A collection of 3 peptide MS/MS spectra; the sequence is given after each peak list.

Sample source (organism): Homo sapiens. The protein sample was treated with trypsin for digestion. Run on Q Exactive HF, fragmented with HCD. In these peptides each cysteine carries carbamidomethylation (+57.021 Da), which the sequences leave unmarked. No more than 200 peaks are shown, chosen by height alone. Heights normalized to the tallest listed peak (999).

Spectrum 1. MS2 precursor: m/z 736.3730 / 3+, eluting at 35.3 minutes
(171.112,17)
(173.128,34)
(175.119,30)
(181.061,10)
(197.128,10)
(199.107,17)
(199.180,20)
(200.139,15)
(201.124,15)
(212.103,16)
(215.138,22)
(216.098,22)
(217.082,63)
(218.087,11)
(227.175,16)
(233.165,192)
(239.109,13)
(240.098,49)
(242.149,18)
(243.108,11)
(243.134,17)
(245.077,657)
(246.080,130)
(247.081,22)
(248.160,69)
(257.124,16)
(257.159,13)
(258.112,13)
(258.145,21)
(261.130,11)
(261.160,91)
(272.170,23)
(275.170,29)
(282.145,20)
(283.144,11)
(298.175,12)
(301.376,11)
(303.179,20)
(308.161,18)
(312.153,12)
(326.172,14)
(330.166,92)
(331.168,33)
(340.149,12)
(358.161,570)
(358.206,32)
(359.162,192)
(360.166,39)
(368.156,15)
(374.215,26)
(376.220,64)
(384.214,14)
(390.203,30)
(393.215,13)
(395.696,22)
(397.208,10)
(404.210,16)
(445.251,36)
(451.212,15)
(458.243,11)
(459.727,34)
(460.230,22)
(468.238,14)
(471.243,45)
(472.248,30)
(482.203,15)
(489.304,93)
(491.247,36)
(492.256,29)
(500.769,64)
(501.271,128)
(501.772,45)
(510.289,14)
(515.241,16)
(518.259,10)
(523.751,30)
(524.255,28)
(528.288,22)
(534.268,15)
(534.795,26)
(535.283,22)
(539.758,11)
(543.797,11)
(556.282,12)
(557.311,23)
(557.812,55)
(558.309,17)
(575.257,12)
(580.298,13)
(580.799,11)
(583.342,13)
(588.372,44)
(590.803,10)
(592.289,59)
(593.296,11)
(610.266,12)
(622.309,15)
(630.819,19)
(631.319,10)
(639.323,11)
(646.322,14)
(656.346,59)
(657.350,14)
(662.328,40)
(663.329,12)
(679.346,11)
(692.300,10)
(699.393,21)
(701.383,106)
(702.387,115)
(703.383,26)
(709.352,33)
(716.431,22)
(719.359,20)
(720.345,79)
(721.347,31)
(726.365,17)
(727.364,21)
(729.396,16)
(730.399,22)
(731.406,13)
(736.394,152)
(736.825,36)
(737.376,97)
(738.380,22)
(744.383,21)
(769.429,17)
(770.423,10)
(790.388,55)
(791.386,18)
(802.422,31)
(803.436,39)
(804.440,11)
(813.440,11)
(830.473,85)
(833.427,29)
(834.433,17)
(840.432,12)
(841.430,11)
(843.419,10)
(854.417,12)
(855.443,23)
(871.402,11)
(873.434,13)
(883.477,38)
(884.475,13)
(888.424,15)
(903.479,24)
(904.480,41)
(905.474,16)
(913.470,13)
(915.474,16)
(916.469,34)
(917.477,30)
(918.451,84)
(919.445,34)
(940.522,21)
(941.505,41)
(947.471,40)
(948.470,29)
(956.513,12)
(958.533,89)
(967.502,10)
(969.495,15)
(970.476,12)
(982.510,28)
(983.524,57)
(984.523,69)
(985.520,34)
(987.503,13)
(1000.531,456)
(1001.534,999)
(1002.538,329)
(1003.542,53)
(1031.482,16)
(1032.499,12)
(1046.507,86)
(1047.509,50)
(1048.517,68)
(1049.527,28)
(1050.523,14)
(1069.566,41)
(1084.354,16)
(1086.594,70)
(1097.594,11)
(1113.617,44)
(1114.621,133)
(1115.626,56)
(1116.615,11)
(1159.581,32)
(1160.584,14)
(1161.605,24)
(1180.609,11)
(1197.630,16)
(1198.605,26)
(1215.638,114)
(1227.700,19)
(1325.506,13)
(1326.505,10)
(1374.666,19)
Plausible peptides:
1. [Gln->pyro-Glu]-QTIAHQQQQLTNLQM[Oxidation]AAQR - 90%
Calculated mass: 2206.0913 Da; Error: +2.7 ppm; Cleavages seen: 16 of 18; From protein: Isoform 2 of Poly(U)-binding-splicing factor PUF60 (PUF60, Q9UHX1-2); Position in protein: 86-104; Species: Homo sapiens; Order not fixed by the main ion series: Q1-I3
Fragment annotation: 175.119 (y1), 298.175 (a3), 303.179 (y2), 308.161 (b3-18), 326.172 (b3), 374.215 (y3), 395.696 (b7(2+)), 397.208 (b4), 445.251 (y4), 451.212 (b8-17(2+)), 459.727 (b8(2+)), 460.230 (b8(2+) M+1), 515.241 (b9-17(2+)), 523.751 (b9(2+)), 524.255 (b9(2+) M+1), 528.288 (y5-64), 534.268 (b5), 575.257 (y5-17), 580.298 (b10(2+)), 580.799 (b10(2+) M+1), 592.289 (y5), 593.296 (y5 M+1), 622.309 (b11-17(2+)), 630.819 (b11(2+)), 631.319 (b11(2+) M+1), 656.346 (y6-64), 657.350 (y6-64 M+1), 662.328 (b6), 663.329 (b6 M+1), 709.352 (y12(2+)), 720.345 (y6), 721.347 (y6 M+1), 744.383 (b13(2+)), 769.429 (y7-64), 790.388 (b7), 791.386 (b7 M+1), 833.427 (y7), 834.433 (y7 M+1), 873.434 (b15-17(2+)), 883.477 (y8-64), 884.475 (y8-64 M+1), 918.451 (b8), 947.471 (y8), 948.470 (y8 M+1), 984.523 (y9-64), 985.520 (y9-64 M+1), 1031.482 (y9-17), 1046.507 (b9), 1047.509 (b9 M+1), 1048.517 (y9), 1049.527 (y9 M+1), 1050.523 (y9 M+2), 1159.581 (b10), 1160.584 (b10 M+1), 1161.605 (y10), 1374.666 (b12)
Likely also present: DEILPTTPISEQK (2+), giving 245.077 (b2), 275.170 (y2), 358.161 (b3), 471.243 (b4), 491.247 (y4), 701.383 (y6), 903.479 (y8), 1000.531 (y9), 1113.617 (y10)

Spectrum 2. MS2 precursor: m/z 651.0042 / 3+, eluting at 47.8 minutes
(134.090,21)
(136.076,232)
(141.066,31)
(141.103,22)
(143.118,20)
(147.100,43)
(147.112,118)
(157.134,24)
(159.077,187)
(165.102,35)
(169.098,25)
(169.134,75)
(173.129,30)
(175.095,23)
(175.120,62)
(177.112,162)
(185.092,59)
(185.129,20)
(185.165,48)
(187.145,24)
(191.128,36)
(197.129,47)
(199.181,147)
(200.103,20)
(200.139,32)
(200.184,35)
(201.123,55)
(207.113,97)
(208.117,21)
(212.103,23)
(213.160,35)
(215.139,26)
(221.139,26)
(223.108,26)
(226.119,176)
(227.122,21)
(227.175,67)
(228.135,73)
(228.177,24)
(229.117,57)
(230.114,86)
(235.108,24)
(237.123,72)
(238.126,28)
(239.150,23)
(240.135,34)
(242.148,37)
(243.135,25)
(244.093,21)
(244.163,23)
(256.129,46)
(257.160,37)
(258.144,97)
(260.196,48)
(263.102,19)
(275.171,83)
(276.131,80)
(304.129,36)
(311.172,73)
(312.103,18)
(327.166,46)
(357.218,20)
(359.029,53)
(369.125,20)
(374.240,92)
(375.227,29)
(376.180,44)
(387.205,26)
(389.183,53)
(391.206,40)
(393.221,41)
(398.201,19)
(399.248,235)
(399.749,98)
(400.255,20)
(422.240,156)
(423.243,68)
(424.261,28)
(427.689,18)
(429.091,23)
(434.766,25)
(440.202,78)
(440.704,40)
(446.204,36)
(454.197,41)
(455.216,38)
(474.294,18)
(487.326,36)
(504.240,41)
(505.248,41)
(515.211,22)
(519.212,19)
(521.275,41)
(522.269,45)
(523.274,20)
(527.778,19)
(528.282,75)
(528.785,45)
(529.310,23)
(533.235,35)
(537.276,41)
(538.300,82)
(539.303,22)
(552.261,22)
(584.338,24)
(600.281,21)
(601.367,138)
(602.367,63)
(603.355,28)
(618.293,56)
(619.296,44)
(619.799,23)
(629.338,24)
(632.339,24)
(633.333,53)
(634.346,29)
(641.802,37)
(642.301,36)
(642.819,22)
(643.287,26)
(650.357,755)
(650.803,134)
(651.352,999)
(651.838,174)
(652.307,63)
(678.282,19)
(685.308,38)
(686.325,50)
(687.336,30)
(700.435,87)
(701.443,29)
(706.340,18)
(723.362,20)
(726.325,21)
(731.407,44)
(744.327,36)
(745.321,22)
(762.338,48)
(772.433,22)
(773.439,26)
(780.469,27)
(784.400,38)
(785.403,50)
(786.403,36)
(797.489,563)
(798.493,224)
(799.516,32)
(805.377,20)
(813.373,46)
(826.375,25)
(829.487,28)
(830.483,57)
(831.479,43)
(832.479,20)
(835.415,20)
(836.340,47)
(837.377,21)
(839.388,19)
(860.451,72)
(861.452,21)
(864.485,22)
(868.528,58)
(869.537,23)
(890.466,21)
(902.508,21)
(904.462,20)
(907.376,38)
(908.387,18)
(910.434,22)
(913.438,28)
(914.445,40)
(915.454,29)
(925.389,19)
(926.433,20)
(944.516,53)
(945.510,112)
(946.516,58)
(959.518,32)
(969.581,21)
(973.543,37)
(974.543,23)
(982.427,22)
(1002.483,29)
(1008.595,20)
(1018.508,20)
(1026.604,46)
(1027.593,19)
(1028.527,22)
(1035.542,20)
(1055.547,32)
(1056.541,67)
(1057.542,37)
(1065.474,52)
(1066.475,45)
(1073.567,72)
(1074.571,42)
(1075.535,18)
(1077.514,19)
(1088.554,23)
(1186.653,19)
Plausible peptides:
1. TGAPQYGSYGTAPVNLNIK - 99%
Calculated mass: 1949.9847 Da; Error: +3.1 ppm; Cleavages seen: 15 of 18; From protein: Pre-mRNA 3'-end-processing factor FIP1 (FIP1L1, Q6UN15); Position in protein: 105-123; Species: Homo sapiens; Order not fixed by the main ion series: T1-G2, Q5-Y6, G7-S8
Fragment annotation: 136.076 (Y immonium), 141.066 (b2-18), 147.112 (y1), 159.077 (b2), 212.103 (b3-18), 226.119 (int. GAP), 227.122 (int. GAP M+1), 230.114 (b3), 244.163 (y4(2+)), 260.196 (y2), 311.172 (int. PVN), 327.166 (b4), 357.218 (y3-17), 374.240 (y3), 389.183 (int. PQY), 399.248 (y7(2+)), 399.749 (y7(2+) M+1), 400.255 (y7(2+) M+2), 434.766 (y8(2+)), 446.204 (int. PQYG), 487.326 (y4), 533.235 (int. PQYGS), 538.300 (int. PVNLN), 539.303 (int. PVNLN M+1), 584.338 (y5-17), 600.281 (b6-18), 601.367 (y5), 602.367 (y5 M+1), 618.293 (b6), 619.296 (b6 M+1), 700.435 (y6), 701.443 (y6 M+1), 744.327 (b8-18), 745.321 (b8-17), 762.338 (b8), 780.469 (y7-17), 797.489 (y7), 798.493 (y7 M+1), 868.528 (y8), 869.537 (y8 M+1), 969.581 (y9), 982.427 (b10), 1008.595 (y10-18), 1026.604 (y10), 1065.474 (b11-18), 1066.475 (b11-18 M+1)

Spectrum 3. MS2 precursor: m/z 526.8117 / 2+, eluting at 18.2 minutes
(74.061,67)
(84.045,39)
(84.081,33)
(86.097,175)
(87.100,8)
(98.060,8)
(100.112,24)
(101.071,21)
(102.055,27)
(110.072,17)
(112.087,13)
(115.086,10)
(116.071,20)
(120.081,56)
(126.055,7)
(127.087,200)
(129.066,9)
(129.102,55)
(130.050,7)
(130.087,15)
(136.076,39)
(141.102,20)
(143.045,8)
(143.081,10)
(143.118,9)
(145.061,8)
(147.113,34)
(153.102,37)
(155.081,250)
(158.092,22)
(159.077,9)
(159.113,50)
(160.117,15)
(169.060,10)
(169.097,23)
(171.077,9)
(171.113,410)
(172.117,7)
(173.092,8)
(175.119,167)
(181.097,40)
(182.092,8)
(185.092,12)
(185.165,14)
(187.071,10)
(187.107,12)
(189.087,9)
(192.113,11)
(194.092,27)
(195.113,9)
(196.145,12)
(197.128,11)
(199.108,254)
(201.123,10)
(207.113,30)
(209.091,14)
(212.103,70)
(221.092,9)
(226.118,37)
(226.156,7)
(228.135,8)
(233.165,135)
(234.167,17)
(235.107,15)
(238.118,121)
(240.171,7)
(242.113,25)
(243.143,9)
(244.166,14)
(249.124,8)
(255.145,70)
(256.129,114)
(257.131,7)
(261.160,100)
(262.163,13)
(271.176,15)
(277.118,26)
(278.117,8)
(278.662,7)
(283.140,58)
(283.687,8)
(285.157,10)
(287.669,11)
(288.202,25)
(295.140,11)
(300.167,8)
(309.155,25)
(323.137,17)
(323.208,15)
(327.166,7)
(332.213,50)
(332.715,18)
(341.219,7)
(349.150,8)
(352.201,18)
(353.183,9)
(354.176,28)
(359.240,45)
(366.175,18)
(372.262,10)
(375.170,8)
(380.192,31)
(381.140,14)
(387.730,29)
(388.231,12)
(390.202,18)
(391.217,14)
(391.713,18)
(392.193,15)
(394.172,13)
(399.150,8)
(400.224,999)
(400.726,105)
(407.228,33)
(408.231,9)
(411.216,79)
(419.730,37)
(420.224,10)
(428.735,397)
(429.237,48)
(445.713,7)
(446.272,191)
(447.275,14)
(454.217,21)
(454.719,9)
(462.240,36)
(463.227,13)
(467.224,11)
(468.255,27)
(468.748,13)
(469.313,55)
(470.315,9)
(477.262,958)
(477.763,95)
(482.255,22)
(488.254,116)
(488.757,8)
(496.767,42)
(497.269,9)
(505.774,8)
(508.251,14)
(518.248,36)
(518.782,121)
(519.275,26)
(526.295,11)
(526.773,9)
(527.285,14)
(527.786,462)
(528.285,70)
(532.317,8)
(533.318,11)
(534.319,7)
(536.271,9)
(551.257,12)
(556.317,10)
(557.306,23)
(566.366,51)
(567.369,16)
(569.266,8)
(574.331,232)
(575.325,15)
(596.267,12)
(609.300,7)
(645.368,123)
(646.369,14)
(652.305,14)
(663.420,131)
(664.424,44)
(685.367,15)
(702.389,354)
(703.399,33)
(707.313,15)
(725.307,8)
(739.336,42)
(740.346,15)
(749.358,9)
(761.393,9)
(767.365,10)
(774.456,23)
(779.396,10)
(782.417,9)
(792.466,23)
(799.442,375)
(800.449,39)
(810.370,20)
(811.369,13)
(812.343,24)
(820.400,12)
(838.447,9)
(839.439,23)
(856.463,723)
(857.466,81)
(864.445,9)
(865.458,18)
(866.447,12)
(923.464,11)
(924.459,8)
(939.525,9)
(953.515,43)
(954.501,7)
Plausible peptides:
1. IFEPPPPKK - 90%
Calculated mass: 1051.6066 Da; Error: +2.1 ppm; Cleavages seen: 7 of 8; From protein: ATP-dependent RNA helicase DHX15 (DHX15, O43143); Position in protein: 400-408; Species: Homo sapiens; Order not fixed by the main ion series: P7-K8
Fragment annotation: 84.045 (E-18 immonium), 84.081 (K-17 immonium), 86.097 (L/I immonium), 87.100 (L/I immonium M+1), 102.055 (E immonium), 120.081 (F immonium), 129.102 (y1-18), 130.087 (y1-17), 147.113 (y1), 233.165 (a2), 234.167 (a2 M+1), 261.160 (b2), 262.163 (b2 M+1), 283.687 (y5(2+)), 332.213 (y6(2+)), 332.715 (y6(2+) M+1), 372.262 (y3), 387.730 (y7-18(2+)), 388.231 (y7-18(2+) M+1), 390.202 (b3), 469.313 (y4), 470.315 (y4 M+1), 566.366 (y5), 567.369 (y5 M+1), 663.420 (y6), 664.424 (y6 M+1), 774.456 (y7-18), 792.466 (y7), 939.525 (y8)
Likely also present: TPGPGAQSALR (2+), giving 175.119 (y1), 199.108 (b2), 256.129 (b3), 288.202 (y2), 353.183 (b4), 359.240 (y3), 446.272 (y4), 574.331 (y5), 609.300 (b7), 645.368 (y6), 702.389 (y7), 767.365 (b9), 799.442 (y8), 856.463 (y9), 953.515 (y10)